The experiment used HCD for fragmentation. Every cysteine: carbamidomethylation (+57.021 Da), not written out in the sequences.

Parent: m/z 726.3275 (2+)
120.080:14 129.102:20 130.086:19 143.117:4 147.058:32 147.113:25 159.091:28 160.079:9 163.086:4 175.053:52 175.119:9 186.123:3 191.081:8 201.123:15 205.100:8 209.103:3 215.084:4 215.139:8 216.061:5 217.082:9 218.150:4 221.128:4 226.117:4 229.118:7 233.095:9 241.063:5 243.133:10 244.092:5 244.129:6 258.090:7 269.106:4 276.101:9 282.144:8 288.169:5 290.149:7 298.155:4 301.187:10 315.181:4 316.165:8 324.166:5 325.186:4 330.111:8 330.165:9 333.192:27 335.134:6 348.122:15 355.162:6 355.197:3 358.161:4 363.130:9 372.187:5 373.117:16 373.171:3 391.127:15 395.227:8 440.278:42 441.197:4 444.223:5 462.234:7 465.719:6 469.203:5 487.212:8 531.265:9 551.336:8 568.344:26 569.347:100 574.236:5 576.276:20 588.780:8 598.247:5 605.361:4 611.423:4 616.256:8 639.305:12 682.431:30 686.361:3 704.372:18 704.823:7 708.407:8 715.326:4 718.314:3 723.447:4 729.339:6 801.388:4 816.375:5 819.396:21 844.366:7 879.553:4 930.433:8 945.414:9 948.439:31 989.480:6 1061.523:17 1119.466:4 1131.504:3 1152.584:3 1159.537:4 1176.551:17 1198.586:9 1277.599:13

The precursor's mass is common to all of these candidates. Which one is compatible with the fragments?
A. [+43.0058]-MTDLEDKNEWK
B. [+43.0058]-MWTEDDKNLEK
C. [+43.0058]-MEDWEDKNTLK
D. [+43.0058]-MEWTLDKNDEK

Answer: A
The b and y ions that match come to 17 for A, 4 for B, 4 for C and 4 for D.

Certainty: confident, 99%
Peaks accounted for: b1 (175.053), a1 (147.058), y7 (948.439), imm(W) (159.091), y2 (333.192), y1 (147.113), y6 (819.396), y4 (576.276), y1-H2O (129.102), y1-NH3 (130.086), y5 (704.372), y8 (1061.523), y9 (1176.551), b3-H2O (373.117), int. DL-CO (201.123), b3 (391.127), y10 (1277.599), y10 2+ (639.305), int. LE (243.133), int. TD (217.082), y8 2+ (531.265), int. TDL (330.165), a3 (363.130), b2 (276.101), y7-H2O (930.433), y9 2+ (588.780), int. EDKN (487.212), y2-NH3 (316.165), int. LE-CO (215.139), int. DL (229.118), b2-H2O (258.090), y3 (462.234), int. EDK-H2O (355.162), int. DK (244.129), y7-H2O 2+ (465.719), y3-H2O (444.223), int. NE (244.092), int. KNE (372.187), int. DLE (358.161), y2-H2O (315.181), b9 (1119.466), y6-H2O (801.388), y5-H2O (686.361), int. EDK (373.171)